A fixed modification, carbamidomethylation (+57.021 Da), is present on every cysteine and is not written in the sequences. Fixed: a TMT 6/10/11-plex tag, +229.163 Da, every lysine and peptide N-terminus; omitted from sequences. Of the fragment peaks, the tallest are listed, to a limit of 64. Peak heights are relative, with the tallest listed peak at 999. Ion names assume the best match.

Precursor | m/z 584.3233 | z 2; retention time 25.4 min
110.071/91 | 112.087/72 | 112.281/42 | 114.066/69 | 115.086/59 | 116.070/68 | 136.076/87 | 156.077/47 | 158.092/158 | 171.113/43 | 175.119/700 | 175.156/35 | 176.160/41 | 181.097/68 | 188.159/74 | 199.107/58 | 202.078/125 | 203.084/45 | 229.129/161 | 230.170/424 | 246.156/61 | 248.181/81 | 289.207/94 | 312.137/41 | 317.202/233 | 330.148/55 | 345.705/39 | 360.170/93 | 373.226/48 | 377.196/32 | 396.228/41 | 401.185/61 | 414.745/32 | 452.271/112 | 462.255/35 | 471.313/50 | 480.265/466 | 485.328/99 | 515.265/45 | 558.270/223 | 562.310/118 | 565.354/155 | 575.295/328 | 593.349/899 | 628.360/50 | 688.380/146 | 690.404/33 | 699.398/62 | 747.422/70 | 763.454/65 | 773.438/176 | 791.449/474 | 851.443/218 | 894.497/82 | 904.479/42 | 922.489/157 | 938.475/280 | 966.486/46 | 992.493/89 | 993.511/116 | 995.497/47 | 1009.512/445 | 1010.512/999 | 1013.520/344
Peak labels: 175.12 (y1), 246.16 (y2), 377.20 (y3), 575.30 (y5), 688.38 (y6), 851.44 (y7), 317.20 (b1), 480.27 (b2), 593.35 (b3), 690.40 (b4), 791.45 (b5), 922.49 (b6), 158.09 (y1-17), 229.13 (y2-17), 360.17 (y3-17), 558.27 (y5-17), 462.26 (b2-18), 773.44 (b5-18), 904.48 (b6-18), 289.21 (a1), 452.27 (a2), 565.35 (a3), 763.45 (a5), 894.50 (a6), 171.11 (internal PT-28), 181.10 (internal PT-18), 199.11 (internal PT), 203.08 (internal MA), 312.14 (internal PTM-18), 330.15 (internal PTM), 401.19 (internal PTMA), 112.09 (immonium R-17), 136.08 (immonium Y), 230.17 (intact tag)
Putative IDs: {"SYLPTMAR": "99%"}
Modified residues: only the fixed ones | Elemental formula: C49[13C]4H87N12[15N]O14S | Precursor error: -0.0 ppm | Bonds covered: 7 of 7 | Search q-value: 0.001 | Neutral mass: 1166.632 Da | Residues the ladder does not order: none

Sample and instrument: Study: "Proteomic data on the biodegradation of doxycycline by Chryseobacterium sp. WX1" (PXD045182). This sample is of Chryseobacterium sp. P567 origin. Recorded for this sample: strain: WX1; material: cells; time: 24 h; medium: doxycycline degradation medium. Protein cleavage by trypsin. Mass spectrometer: Orbitrap Exploris 480. Fragmentation method: HCD.